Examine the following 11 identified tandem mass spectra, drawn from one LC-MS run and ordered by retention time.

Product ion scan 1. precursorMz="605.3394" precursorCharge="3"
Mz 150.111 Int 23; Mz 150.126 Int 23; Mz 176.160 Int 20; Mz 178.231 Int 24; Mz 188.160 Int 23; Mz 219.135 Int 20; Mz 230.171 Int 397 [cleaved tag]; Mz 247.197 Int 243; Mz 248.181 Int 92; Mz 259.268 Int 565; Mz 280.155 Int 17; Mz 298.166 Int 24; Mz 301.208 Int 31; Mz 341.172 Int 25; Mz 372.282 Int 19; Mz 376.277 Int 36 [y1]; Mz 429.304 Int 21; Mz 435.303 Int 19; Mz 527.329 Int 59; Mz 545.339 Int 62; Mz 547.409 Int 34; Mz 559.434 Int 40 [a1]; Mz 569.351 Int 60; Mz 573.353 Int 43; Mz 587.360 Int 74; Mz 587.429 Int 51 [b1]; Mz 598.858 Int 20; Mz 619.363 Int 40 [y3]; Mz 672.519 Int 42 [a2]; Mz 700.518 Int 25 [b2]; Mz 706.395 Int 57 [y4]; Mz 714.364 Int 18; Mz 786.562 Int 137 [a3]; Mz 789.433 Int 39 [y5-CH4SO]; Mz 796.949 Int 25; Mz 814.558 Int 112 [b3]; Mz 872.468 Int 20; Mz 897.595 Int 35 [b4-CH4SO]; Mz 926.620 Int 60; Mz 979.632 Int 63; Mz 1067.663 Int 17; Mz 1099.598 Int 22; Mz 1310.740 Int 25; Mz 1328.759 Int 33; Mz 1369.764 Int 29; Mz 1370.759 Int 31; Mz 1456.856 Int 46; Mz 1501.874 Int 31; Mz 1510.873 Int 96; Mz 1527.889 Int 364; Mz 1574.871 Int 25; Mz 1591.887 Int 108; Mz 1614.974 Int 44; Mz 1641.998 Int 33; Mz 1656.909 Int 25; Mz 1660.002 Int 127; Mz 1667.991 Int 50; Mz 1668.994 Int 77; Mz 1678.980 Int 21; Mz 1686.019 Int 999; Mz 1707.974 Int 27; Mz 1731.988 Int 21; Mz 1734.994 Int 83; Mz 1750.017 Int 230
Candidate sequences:
1. [TMT6plex]-K[TMT6plex]LNM[Oxidation]M[Oxidation]SENK[TMT6plex] (prob. 0.90)

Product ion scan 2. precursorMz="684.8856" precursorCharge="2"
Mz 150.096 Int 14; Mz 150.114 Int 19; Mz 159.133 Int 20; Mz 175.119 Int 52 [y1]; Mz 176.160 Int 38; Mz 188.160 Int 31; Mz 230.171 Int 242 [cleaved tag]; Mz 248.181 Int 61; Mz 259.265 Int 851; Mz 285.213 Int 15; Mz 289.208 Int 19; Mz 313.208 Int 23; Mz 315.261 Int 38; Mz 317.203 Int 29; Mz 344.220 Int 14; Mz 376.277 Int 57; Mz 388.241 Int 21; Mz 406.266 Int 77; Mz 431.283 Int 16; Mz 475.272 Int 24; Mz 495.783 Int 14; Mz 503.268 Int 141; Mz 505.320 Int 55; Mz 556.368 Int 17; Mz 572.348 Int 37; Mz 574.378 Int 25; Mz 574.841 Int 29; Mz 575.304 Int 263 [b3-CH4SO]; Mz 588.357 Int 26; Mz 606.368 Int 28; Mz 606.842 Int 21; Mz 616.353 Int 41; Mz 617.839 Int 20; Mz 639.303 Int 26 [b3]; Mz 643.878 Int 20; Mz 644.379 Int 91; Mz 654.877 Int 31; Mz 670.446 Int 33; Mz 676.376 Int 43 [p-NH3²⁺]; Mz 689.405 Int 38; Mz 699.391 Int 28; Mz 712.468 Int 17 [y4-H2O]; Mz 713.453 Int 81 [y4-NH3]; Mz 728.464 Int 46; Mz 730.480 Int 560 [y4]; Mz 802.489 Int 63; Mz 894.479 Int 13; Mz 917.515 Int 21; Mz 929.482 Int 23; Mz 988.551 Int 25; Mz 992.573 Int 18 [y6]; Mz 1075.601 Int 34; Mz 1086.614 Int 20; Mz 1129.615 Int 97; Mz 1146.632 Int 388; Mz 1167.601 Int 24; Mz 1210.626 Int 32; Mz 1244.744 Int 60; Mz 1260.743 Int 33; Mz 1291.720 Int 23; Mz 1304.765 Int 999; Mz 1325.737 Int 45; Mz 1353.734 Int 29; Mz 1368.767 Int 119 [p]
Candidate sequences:
1. [TMT6plex]-M[Oxidation]FDPTK[TMT6plex]R (prob. 0.90)

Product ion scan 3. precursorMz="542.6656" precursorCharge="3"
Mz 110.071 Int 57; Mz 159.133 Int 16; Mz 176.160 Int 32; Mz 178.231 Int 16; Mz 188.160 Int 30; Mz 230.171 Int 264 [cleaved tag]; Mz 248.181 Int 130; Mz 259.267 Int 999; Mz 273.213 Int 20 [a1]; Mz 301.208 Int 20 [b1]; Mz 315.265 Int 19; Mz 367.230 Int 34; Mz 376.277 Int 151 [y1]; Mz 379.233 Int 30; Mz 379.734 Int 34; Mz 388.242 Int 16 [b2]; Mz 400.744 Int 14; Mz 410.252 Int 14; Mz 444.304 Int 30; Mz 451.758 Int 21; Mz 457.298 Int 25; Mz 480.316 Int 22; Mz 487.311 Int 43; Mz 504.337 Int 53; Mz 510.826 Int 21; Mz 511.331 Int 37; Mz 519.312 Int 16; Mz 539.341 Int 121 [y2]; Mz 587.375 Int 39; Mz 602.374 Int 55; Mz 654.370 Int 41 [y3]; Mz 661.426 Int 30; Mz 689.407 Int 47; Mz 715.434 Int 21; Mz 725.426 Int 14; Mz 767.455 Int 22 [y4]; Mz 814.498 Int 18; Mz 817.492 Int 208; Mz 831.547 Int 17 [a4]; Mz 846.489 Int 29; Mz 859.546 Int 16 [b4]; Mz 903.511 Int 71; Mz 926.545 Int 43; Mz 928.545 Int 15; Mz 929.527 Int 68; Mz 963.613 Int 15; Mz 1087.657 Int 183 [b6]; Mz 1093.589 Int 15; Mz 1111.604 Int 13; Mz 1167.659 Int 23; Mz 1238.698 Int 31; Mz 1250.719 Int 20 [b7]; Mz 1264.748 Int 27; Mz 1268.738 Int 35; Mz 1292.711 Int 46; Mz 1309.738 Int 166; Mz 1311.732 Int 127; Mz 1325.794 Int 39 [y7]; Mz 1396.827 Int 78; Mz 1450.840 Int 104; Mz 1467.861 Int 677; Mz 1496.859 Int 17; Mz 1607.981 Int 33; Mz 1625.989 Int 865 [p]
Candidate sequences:
1. [TMT6plex]-ASNK[TMT6plex]LDYK[TMT6plex] (prob. 0.90)

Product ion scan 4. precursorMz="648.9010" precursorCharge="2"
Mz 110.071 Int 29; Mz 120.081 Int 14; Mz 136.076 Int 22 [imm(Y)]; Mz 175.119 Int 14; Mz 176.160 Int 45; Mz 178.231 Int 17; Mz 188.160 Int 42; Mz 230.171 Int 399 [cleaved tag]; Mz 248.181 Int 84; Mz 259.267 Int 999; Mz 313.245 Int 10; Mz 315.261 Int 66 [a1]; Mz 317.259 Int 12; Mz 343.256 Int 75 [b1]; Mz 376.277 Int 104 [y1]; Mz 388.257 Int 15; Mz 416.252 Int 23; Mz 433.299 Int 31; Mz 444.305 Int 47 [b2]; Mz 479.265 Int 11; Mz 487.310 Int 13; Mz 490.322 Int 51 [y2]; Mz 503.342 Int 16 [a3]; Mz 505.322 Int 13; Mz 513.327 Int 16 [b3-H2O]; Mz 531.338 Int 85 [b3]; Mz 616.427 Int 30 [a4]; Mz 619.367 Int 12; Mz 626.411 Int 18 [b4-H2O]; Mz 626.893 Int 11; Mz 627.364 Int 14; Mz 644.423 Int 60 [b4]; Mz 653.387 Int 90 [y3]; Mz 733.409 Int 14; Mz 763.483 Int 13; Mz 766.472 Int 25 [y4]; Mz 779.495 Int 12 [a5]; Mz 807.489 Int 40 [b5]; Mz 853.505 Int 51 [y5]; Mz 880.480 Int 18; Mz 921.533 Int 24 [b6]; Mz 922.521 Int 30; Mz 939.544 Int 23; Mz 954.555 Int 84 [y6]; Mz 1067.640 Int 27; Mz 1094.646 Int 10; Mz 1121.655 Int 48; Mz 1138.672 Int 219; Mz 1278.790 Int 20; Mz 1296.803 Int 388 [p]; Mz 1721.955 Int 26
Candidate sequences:
1. [TMT6plex]-LTSIYNK[TMT6plex] (prob. 0.99)

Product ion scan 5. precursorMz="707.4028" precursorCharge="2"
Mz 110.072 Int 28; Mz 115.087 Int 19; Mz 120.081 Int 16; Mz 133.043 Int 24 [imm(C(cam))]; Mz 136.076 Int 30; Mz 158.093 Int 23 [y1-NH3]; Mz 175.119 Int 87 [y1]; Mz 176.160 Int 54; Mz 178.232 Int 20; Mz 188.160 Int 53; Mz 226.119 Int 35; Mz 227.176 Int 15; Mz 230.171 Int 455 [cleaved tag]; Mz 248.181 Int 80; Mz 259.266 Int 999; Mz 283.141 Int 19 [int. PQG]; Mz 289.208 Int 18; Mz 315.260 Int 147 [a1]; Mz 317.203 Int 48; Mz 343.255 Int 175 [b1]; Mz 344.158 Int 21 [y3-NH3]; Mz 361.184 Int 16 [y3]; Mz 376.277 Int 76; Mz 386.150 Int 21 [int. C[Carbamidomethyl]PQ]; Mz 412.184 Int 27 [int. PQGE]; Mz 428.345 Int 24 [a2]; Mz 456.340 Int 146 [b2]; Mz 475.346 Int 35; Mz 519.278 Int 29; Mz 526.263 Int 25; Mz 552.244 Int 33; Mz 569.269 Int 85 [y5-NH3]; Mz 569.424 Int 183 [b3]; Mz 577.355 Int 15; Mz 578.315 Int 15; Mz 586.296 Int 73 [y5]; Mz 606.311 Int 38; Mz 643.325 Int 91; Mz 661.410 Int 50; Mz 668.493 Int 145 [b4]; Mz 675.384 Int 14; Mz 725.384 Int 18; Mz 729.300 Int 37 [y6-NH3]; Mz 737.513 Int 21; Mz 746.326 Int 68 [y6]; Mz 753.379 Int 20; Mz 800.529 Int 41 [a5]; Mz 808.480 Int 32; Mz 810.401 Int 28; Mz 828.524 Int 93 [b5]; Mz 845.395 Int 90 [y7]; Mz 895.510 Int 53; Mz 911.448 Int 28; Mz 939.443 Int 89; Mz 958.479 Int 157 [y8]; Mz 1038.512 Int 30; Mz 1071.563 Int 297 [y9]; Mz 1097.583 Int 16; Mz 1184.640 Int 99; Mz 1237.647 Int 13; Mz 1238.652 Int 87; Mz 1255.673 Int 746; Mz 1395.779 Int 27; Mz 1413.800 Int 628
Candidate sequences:
1. [TMT6plex]-IILVC[Carbamidomethyl]PQGER (prob. 0.90)

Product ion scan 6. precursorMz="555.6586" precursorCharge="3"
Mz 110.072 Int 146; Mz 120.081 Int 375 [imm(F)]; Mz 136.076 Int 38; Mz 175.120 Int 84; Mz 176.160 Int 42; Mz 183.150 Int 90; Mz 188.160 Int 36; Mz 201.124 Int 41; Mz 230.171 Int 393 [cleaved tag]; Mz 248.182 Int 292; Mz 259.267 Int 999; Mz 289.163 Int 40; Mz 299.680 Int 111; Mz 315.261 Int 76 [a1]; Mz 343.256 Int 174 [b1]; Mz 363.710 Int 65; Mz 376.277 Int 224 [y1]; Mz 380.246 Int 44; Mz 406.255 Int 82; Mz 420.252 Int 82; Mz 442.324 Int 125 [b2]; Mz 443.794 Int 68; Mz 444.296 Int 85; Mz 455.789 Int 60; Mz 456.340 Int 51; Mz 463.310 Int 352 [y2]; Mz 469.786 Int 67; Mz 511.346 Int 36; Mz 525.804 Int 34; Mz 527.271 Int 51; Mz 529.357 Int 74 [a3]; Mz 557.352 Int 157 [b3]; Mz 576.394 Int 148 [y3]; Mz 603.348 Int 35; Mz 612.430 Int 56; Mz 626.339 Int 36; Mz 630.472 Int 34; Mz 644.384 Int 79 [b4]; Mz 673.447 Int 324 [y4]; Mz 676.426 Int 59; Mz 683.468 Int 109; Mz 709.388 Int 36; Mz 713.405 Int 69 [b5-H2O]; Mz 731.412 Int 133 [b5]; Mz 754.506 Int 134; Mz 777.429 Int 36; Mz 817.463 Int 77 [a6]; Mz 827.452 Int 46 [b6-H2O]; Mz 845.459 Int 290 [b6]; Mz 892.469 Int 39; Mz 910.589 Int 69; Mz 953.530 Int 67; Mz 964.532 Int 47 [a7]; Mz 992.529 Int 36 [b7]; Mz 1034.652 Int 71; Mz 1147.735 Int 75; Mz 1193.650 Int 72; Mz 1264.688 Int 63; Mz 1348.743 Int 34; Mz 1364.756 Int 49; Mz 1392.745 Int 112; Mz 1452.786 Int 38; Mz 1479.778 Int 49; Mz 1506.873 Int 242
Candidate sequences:
1. [TMT6plex]-IVDSSNFPISK[TMT6plex] (prob. 0.99)

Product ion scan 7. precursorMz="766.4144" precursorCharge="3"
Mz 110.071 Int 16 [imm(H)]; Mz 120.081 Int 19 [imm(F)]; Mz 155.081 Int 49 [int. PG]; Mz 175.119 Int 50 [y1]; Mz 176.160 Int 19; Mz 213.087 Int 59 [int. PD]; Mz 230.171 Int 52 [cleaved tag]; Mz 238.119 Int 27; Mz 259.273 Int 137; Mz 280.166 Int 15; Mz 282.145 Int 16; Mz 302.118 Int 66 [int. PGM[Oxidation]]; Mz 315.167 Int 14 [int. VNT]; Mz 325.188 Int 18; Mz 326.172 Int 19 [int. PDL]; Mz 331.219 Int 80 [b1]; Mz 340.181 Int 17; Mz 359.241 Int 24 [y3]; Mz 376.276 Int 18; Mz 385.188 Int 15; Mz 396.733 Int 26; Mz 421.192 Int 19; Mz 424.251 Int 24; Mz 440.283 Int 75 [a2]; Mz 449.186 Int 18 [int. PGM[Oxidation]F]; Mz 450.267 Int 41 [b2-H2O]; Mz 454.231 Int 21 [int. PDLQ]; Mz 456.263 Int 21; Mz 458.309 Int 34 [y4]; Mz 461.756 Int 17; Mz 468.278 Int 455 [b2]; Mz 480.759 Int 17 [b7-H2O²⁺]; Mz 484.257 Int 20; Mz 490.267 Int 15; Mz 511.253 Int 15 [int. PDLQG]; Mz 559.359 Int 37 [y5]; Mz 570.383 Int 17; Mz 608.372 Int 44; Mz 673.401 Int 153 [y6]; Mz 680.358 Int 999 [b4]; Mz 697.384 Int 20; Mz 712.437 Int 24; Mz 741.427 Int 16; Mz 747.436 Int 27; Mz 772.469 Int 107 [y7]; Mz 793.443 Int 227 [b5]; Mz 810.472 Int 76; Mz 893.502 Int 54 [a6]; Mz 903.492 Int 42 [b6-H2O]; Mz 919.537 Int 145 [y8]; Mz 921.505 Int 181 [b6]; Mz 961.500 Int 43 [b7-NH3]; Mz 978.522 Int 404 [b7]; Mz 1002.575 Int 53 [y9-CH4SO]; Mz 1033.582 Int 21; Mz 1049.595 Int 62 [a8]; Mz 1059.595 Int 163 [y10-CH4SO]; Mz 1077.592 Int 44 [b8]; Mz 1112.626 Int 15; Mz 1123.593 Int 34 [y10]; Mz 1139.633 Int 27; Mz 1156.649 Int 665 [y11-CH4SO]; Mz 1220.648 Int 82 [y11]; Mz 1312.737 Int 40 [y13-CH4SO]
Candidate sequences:
1. [TMT6plex]-THPDLQGVPGM[Oxidation]FVNTVALR (prob. 0.99)

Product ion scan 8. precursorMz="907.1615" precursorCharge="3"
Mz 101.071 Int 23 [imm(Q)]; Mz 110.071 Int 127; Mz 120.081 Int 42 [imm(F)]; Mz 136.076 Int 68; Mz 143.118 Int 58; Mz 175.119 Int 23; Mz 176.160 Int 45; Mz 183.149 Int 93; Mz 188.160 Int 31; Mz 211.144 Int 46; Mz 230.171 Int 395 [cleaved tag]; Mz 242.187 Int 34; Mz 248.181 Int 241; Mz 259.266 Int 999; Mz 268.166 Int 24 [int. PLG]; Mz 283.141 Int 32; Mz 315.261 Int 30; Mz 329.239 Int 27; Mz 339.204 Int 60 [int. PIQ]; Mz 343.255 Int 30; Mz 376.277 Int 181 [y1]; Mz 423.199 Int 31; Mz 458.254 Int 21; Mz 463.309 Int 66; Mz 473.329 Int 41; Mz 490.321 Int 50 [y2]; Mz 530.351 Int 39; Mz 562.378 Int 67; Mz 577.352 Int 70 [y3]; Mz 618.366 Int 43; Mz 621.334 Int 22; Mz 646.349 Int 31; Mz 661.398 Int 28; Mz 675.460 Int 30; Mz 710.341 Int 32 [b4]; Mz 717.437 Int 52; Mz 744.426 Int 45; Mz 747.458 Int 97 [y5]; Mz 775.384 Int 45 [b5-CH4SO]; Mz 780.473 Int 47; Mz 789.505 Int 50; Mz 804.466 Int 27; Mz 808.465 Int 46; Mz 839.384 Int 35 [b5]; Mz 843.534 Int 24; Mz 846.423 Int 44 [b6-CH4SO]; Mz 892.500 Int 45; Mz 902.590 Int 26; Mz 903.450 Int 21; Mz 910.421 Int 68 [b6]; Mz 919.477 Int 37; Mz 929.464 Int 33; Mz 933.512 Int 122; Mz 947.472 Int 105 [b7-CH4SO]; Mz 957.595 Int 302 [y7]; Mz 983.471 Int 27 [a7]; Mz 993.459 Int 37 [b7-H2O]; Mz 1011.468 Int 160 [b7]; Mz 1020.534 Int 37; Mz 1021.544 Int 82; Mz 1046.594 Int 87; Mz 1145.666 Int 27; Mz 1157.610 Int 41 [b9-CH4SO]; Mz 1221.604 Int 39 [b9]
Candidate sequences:
1. [TMT6plex]-M[Oxidation]GFEEATPIQAQTIPLGLSNK[TMT6plex] (prob. 0.99)

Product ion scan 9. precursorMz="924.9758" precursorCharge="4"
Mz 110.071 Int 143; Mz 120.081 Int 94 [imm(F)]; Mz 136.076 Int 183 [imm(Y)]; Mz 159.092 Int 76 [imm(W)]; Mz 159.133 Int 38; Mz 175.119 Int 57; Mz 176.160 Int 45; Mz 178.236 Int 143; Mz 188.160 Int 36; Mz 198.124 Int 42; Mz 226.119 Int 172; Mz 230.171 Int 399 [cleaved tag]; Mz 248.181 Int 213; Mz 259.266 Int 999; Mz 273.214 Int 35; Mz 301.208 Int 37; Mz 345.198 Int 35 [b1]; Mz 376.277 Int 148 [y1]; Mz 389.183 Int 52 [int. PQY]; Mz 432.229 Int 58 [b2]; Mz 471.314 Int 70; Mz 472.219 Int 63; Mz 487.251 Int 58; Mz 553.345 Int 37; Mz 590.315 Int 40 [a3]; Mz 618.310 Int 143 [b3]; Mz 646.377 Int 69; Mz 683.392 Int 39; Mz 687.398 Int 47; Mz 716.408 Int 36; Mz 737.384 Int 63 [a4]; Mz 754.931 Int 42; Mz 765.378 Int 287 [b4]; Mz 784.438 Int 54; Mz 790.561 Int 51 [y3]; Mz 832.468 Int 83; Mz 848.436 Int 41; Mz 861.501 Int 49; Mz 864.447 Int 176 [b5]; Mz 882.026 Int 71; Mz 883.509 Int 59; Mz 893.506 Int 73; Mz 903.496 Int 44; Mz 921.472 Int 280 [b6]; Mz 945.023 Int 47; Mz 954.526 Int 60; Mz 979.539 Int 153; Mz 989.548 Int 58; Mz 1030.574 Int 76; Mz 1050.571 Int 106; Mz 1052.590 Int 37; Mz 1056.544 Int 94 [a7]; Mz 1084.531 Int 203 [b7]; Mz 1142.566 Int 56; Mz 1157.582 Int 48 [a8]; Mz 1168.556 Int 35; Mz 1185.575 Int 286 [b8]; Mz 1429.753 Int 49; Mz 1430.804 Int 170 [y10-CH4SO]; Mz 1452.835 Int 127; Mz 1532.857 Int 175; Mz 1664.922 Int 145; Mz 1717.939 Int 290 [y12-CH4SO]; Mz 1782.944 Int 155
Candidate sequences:
1. [TMT6plex]-DSWFVGYTPQYTAAVWTGM[Oxidation]GENEAGK[TMT6plex]K[TMT6plex] (prob. 0.90)

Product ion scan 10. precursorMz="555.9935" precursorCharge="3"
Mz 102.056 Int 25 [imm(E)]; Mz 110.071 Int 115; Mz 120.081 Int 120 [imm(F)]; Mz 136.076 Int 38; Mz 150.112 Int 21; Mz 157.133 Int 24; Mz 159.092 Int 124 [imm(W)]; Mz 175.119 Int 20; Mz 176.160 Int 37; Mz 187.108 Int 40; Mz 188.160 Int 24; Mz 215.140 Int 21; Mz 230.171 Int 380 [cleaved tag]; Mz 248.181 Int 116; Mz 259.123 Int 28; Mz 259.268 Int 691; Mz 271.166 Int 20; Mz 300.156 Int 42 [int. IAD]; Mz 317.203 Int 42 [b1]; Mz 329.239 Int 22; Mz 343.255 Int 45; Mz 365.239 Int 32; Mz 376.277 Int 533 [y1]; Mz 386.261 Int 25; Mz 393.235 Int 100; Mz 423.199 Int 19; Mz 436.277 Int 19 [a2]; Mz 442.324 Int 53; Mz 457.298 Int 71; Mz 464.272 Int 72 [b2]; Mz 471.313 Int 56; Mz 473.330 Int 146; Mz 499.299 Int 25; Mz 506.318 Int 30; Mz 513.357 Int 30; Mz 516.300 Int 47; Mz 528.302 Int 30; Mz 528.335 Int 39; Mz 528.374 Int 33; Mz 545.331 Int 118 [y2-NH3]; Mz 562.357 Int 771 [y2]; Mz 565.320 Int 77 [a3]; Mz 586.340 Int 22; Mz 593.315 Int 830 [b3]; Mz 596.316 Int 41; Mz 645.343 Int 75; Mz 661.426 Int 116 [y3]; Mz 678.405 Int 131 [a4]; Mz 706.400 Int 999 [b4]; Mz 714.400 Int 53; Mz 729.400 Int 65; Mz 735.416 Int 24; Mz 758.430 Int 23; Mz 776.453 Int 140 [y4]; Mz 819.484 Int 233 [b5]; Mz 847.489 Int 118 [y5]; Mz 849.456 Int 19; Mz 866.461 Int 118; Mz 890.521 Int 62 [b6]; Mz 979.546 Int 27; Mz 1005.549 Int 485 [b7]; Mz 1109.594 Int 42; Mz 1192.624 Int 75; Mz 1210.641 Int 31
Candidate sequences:
1. [TMT6plex]-SFEIIADVWK[TMT6plex] (prob. 0.99)

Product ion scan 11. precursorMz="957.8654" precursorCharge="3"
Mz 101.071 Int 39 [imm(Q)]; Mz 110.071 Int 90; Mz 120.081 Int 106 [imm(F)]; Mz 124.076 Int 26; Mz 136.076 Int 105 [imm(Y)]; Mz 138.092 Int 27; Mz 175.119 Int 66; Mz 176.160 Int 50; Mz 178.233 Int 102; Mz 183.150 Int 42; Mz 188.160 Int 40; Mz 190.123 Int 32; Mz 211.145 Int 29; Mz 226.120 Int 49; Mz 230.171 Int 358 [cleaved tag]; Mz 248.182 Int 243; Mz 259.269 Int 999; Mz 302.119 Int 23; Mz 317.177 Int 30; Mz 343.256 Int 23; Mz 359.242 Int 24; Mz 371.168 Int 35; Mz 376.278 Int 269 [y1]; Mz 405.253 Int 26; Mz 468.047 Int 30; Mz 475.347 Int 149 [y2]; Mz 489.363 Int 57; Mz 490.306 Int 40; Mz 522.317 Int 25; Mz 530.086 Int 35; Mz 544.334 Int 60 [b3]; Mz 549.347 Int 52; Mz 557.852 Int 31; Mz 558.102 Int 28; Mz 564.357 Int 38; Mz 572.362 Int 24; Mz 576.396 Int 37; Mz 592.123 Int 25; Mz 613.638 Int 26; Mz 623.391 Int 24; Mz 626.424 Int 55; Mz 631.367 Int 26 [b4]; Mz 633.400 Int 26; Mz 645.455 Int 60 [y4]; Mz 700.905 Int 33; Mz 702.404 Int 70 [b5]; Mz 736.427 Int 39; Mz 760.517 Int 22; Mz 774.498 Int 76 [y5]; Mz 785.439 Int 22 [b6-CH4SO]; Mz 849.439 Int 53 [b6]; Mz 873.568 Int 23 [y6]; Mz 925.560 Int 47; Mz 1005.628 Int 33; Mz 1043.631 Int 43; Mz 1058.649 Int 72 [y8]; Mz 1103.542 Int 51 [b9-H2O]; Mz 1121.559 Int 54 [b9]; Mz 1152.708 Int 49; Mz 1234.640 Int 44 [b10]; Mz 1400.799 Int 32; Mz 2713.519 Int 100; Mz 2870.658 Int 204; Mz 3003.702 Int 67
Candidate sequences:
1. [TMT6plex]-NTVSAM[Oxidation]QSGILFGYVGQVEGIVK[TMT6plex] (prob. 0.99)

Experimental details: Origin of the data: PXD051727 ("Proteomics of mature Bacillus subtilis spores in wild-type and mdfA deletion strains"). Derived from Bacillus subtilis PY79. Recorded for this sample: strain: PY79; material: mature spores; extract: high pH reversed-phase peptide fraction; fraction: 6. Protein cleavage by trypsin. For these measurements the instrument was Orbitrap Fusion.